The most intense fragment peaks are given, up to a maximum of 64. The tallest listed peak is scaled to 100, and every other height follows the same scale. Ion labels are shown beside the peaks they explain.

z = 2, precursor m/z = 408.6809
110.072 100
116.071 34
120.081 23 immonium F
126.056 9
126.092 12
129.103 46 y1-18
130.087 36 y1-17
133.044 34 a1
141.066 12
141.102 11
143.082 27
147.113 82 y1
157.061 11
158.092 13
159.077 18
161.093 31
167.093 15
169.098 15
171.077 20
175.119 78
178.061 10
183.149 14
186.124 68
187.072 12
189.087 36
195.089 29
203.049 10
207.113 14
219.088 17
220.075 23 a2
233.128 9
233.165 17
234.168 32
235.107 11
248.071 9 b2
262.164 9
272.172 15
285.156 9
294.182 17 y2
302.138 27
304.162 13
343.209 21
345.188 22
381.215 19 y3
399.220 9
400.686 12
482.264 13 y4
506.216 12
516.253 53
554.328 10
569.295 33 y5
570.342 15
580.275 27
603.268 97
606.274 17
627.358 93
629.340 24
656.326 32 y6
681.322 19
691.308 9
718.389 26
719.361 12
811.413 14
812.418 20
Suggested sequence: C(cam)SSTSFK
Probability correct: 99%
Modifications: carbamidomethylation on C1
Elemental formula: C33H53N9O13S
Calculated mass: 815.3484 Da
Error: -1.4 ppm
Share of listed intensity explained: 22%
Source protein: Titin (TTN, Q8WZ42)
Location: 28346-28352
Stretches of unproven order: none

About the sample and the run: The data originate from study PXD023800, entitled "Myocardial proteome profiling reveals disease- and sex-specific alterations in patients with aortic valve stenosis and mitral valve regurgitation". The sample originates from Homo sapiens. Cleaved with trypsin. Acquired with HCD fragmentation.